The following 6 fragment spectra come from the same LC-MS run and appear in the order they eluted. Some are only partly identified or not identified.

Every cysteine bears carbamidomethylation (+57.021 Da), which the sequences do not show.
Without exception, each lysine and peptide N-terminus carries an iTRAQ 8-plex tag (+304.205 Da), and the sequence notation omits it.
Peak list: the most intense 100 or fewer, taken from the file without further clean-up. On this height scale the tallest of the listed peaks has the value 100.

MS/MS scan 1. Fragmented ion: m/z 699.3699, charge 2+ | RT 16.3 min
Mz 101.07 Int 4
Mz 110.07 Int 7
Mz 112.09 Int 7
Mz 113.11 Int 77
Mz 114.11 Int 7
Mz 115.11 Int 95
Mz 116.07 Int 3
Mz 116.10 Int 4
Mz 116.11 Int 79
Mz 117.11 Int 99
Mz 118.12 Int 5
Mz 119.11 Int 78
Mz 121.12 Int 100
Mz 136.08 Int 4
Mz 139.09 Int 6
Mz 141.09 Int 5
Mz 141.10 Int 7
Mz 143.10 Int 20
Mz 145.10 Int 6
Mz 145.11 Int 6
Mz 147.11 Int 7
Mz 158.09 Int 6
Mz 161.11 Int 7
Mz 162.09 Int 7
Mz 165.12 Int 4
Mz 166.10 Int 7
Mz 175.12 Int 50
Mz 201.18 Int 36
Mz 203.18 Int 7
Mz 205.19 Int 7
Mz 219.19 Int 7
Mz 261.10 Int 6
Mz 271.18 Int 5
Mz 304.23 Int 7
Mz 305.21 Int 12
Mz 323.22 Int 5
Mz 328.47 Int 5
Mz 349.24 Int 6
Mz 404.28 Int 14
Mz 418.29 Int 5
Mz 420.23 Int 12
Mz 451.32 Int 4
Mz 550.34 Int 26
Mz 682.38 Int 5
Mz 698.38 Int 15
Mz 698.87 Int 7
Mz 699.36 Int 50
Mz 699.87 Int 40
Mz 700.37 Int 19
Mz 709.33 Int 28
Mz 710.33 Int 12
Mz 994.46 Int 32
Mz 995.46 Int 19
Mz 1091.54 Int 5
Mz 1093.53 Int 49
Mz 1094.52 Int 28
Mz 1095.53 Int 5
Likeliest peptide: no reliable match

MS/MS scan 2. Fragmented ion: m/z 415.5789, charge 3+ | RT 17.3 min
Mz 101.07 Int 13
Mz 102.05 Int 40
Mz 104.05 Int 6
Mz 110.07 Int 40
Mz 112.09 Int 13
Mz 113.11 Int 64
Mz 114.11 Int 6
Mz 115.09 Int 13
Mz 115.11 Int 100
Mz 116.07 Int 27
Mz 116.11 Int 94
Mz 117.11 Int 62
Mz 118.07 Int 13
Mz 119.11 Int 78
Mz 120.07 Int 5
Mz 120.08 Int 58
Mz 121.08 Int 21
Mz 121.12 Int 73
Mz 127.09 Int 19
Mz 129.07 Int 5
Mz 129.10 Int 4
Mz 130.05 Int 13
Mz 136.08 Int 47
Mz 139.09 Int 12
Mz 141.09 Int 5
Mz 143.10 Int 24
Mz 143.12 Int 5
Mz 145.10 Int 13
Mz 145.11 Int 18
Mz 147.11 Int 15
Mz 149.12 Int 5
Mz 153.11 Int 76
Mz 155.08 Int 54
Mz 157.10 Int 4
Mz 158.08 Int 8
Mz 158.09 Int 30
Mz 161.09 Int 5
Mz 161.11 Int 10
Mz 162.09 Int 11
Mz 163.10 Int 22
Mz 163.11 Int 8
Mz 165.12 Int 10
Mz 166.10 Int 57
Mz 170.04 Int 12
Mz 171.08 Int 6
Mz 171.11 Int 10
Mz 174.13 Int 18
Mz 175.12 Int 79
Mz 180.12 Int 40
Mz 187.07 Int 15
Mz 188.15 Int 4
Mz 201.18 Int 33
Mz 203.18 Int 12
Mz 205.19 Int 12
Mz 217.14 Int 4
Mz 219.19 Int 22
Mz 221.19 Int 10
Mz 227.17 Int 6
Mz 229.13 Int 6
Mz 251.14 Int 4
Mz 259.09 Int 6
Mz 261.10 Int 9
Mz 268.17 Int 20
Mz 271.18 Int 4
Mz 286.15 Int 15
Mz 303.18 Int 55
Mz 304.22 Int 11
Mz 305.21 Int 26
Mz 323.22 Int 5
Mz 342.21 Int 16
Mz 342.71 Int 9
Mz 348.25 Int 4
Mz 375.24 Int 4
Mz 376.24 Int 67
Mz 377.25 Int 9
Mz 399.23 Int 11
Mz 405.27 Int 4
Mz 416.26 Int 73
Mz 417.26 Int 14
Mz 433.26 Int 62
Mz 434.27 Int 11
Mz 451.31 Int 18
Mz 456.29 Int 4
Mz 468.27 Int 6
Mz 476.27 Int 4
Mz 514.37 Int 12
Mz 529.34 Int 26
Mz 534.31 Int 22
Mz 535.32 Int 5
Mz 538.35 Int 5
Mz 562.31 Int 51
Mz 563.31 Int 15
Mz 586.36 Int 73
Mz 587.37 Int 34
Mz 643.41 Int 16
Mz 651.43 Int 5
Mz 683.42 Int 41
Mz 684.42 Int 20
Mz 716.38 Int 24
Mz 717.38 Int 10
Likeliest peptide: AGEPGLLGAR (highly likely, 95%)
Modifications: only the fixed ones; Mass error: -3.4 ppm
Fragment matches: 102.05 = imm. E, 112.09 = imm. R-NH3, 113.11 = reporter ion, 114.11 = reporter ion, 115.11 = reporter ion, 116.11 = reporter ion, 117.11 = reporter ion, 119.11 = reporter ion, 121.12 = reporter ion, 158.09 = y1-NH3, 175.12 = y1, 229.13 = y2-NH3, 286.15 = y3-NH3, 303.18 = y3, 342.21 = y7²⁺, 342.71 = y7²⁺ isotope, 348.25 = a1, 376.24 = b1, 377.25 = b1 isotope, 399.23 = y4-NH3, 405.27 = a2, 433.26 = b2, 434.27 = b2 isotope, 529.34 = y5, 534.31 = a3, 535.32 = a3 isotope, 562.31 = b3, 563.31 = b3 isotope, 586.36 = y6, 587.37 = y6 isotope, 683.42 = y7, 684.42 = y7 isotope, 716.38 = b5, 717.38 = b5 isotope

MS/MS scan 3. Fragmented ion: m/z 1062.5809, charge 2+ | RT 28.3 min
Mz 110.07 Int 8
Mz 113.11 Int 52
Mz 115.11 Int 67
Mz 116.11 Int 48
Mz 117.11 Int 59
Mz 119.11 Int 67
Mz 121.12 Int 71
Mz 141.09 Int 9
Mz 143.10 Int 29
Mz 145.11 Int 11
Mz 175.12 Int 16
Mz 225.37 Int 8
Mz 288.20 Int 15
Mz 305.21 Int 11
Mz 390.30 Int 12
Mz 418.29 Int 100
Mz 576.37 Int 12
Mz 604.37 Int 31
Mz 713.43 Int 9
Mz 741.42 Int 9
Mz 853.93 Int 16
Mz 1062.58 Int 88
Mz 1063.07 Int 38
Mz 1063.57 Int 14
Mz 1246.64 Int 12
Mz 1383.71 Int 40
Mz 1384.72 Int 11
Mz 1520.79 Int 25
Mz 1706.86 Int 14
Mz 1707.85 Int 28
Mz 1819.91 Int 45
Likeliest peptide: unknown

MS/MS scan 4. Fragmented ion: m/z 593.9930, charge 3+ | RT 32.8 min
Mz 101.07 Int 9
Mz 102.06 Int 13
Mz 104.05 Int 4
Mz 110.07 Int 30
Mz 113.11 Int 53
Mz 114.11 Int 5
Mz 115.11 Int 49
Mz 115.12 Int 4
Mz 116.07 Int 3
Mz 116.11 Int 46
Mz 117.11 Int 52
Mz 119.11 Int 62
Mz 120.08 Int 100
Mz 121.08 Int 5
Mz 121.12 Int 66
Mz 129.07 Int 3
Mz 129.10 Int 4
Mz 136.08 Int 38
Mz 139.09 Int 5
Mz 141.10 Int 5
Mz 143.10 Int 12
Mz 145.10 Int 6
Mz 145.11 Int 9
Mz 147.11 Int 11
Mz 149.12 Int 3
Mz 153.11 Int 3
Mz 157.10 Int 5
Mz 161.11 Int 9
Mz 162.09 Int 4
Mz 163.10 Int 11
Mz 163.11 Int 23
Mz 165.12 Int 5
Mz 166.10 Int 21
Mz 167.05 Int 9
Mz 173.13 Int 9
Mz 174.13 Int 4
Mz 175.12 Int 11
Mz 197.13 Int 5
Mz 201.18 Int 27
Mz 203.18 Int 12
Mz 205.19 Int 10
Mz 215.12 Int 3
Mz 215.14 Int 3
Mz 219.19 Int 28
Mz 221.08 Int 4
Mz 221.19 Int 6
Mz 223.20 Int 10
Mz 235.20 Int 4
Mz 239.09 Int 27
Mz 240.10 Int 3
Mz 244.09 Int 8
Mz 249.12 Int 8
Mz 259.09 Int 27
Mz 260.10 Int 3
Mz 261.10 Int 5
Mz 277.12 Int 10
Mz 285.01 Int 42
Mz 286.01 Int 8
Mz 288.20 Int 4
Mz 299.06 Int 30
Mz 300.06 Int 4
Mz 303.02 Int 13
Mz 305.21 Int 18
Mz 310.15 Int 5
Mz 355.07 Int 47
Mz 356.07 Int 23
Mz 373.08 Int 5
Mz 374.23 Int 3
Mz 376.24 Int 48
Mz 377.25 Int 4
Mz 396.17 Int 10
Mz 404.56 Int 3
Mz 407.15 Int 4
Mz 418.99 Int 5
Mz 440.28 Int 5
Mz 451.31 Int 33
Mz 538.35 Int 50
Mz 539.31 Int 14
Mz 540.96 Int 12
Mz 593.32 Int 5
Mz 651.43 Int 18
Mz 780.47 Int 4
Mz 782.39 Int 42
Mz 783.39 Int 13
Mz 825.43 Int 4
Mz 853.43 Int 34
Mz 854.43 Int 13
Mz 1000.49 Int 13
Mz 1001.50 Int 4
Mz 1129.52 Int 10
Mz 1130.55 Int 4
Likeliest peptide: AYQDAFEISK (almost certain, 98%)
Modifications: only the fixed ones; Mass error: -5.2 ppm
Fragment matches: 101.07 = imm. Q, 102.06 = imm. E, 113.11 = reporter ion, 114.11 = reporter ion, 115.11 = reporter ion, 115.12 = reporter ion, 116.11 = reporter ion, 117.11 = reporter ion, 119.11 = reporter ion, 121.12 = reporter ion, 136.08 = imm. Y, 305.21 = whole tag, 376.24 = b1, 377.25 = b1 isotope, 407.15 = YQD internal, 451.31 = y1, 538.35 = y2, 539.31 = b2, 651.43 = y3, 780.47 = y4, 782.39 = b4, 783.39 = b4 isotope, 825.43 = a5, 853.43 = b5, 854.43 = b5 isotope, 1000.49 = b6, 1001.50 = b6 isotope, 1129.52 = b7

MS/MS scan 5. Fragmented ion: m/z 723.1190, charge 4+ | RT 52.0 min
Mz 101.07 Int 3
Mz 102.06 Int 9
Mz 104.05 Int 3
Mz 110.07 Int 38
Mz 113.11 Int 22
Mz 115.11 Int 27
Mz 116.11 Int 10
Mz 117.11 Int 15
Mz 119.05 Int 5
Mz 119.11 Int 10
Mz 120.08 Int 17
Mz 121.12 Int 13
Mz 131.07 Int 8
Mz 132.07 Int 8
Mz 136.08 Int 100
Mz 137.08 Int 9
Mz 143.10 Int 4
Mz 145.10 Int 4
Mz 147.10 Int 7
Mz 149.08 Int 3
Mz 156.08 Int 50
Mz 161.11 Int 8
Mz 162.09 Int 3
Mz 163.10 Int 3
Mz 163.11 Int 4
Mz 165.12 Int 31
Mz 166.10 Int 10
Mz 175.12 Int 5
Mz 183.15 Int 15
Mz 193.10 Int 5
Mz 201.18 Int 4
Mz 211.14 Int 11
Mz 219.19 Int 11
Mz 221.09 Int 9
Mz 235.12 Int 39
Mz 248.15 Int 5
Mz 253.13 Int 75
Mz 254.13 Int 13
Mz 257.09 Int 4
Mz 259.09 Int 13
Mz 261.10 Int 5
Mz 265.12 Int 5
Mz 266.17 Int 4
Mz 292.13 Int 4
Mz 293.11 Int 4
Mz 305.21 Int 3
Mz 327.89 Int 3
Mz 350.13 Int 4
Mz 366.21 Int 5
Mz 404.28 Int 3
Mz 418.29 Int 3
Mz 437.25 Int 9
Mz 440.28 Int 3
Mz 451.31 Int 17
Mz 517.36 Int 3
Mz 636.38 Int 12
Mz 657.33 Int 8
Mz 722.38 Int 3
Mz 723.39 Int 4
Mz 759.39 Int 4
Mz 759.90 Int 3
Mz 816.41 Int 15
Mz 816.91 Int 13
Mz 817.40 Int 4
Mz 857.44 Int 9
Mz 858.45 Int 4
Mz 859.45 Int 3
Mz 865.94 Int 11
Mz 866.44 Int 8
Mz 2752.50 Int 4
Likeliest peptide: no peptide assigned

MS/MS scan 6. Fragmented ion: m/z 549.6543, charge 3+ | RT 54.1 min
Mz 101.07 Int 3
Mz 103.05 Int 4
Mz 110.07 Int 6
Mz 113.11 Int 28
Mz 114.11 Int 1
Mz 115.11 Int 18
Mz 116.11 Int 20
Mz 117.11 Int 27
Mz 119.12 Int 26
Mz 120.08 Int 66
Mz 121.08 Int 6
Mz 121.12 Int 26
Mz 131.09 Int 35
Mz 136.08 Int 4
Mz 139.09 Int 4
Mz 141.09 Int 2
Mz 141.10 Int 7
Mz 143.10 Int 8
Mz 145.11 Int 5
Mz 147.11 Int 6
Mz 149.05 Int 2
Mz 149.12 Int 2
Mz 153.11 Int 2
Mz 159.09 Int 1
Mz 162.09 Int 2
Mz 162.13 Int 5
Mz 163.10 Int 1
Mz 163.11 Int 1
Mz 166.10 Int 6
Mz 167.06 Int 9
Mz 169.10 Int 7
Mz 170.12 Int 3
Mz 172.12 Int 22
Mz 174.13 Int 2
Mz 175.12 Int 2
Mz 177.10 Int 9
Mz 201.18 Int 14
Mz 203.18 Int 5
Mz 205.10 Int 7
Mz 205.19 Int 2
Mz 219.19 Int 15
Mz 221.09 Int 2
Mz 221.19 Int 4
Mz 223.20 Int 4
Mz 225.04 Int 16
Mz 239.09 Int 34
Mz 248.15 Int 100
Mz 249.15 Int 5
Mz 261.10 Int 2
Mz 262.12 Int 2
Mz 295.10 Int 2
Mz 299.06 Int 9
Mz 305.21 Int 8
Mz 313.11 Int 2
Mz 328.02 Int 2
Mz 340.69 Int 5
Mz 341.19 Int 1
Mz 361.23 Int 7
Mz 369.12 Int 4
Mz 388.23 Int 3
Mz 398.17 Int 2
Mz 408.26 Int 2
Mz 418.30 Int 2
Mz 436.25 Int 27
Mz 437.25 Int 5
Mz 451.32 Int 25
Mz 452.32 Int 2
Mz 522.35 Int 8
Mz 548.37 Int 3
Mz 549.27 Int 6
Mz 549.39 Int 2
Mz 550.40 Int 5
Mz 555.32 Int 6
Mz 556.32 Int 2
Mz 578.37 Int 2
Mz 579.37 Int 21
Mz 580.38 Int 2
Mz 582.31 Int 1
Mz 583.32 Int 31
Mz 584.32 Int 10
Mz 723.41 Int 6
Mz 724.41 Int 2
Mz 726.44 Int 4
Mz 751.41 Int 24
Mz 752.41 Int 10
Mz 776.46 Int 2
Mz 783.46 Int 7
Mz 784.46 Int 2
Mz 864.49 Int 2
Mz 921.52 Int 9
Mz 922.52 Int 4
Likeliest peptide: MFPALGFGAK (almost certain, 99%)
Modifications: only the fixed ones; Mass error: -3.9 ppm
Fragment matches: 113.11 = reporter ion, 114.11 = reporter ion, 115.11 = reporter ion, 116.11 = reporter ion, 117.11 = reporter ion, 119.12 = reporter ion, 121.12 = reporter ion, 305.21 = whole tag, 408.26 = a1, 436.25 = b1, 437.25 = b1 isotope, 451.32 = y1, 452.32 = y1 isotope, 522.35 = y2, 555.32 = a2, 556.32 = a2 isotope, 579.37 = y3, 580.38 = y3 isotope, 583.32 = b2, 584.32 = b2 isotope, 723.41 = a4, 724.41 = a4 isotope, 726.44 = y4, 751.41 = b4, 752.41 = b4 isotope, 783.46 = y5, 784.46 = y5 isotope, 864.49 = b5, 921.52 = b6, 922.52 = b6 isotope

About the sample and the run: Proteins were proteolysed with trypsin. Measurements were performed with Q Exactive as the instrument.